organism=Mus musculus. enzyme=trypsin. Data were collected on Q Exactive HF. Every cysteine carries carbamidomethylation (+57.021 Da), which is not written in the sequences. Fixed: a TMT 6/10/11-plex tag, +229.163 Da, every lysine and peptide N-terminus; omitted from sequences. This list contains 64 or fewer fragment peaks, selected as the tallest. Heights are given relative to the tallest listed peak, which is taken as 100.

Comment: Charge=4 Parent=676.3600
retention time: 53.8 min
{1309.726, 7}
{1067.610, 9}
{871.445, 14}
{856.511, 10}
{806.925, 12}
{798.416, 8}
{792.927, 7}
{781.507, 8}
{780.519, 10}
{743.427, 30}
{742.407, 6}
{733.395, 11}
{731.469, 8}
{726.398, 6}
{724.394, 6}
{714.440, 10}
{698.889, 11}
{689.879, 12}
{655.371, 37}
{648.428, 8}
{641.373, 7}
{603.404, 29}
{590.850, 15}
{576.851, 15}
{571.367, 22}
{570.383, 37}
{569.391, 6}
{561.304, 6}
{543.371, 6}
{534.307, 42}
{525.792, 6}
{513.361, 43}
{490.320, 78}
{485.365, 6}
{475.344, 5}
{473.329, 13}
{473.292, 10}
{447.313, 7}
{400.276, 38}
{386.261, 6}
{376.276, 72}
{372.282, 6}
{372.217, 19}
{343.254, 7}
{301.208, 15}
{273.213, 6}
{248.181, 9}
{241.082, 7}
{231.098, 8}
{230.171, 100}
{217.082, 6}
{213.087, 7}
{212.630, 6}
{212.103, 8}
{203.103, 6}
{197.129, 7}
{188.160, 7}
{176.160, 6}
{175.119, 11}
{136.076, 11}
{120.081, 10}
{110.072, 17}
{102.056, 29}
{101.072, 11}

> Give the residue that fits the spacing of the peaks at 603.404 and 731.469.
It works out to 128.065, which fits glutamine (Q) (residue mass 128.059).

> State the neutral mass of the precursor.
2701.411 Da [(m/z − 1.00728) × 4].

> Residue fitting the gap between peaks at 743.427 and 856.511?
They sit 113.084 apart, and that matches leucine or isoleucine (L/I) (residue mass 113.084).

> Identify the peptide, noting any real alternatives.
IREDLPNLESSEETEQINK (0.90)

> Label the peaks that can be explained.
101.072 Q immonium
102.056 E immonium
203.103 int ET-CO
212.103 int PN
213.087 int ET-H2O
217.082 int ES
230.171 intact tag
231.098 int ET
343.254 b1
372.217 b4 2+
376.276 y1
473.292 y2-NH3
490.320 y2
525.792 b7-NH3 2+
534.307 b7 2+
590.850 b8 2+
603.404 y3
655.371 b9 2+
689.879 b10-H2O 2+
698.889 b10 2+
714.440 y4-NH3
726.398 b4-NH3
731.469 y4
733.395 b11-H2O 2+
742.407 b11 2+
743.427 b4
798.416 b12-NH3 2+
806.925 b12 2+
856.511 b5
871.445 b13 2+
1067.610 b7
1309.726 b9

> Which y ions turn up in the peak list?
y1, y2, y3 and y4.

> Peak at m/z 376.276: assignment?
The peak at m/z 376.276 is the ion y1, which here means the last residue (K), charge 1+.